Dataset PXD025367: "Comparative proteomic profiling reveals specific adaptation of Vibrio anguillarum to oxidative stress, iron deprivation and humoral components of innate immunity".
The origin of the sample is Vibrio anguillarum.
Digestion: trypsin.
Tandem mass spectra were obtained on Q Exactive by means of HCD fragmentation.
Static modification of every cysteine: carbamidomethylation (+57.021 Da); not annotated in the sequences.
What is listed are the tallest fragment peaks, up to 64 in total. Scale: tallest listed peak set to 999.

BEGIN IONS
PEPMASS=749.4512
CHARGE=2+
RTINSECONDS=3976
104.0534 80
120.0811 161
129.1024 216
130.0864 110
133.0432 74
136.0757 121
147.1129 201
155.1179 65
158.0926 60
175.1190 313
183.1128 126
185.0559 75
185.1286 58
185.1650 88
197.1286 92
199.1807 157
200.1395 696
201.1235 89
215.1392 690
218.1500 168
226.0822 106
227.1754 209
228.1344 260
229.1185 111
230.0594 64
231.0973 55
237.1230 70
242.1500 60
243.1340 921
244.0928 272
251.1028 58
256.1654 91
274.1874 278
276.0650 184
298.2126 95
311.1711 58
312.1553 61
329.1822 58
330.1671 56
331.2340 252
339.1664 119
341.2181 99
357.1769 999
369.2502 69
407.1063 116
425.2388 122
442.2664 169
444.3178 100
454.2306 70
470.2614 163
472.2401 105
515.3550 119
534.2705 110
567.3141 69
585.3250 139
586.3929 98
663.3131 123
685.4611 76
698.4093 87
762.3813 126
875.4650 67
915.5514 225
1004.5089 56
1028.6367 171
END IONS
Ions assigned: y_1 +K 147.11, y_2 +A 218.15, y_3 +L 331.23, y_4 +I 444.32, y_5 +A 515.36, y_6 +A 586.39, y_7 +V 685.46, y_9 +TE 915.55, y_10 +L 1028.64, b_2 +IE 243.13, b_3 +N 357.18, b_4 +I 470.26, y_1-H2O 129.10, y_1-NH3 130.09, y_2-H2O 200.14, y_2-NH3 201.12, b_3-H2O 339.17, a_2 215.14, a_3 329.18, a_4 442.27, int. AI 185.13, int. IL-CO 199.18, int. EN-H2O 226.08, int. IL 227.18, int. NI 228.13, int. EV 229.12, int. TE 231.10, int. VAA 242.15, int. EN 244.09, int. AAI 256.17, int. AIL 298.21, int. TEV-H2O 312.16, int. TEV 330.17, int. NIL 341.22, int. AAIL 369.25
Leading candidate: IENILTEVAAILAK, confident
PTMs: none
Elemental formula: C68H120N16O21
Monoisotopic mass: 1496.8814 Da
Mass error: +4.3 ppm
Share of listed intensity explained: 70%
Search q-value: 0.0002
From protein: UPF0352 protein DYL72_02600 (DYL72_02600, A0A191W576)
Organism: Vibrio anguillarum
Observed mass: 1496.888 Da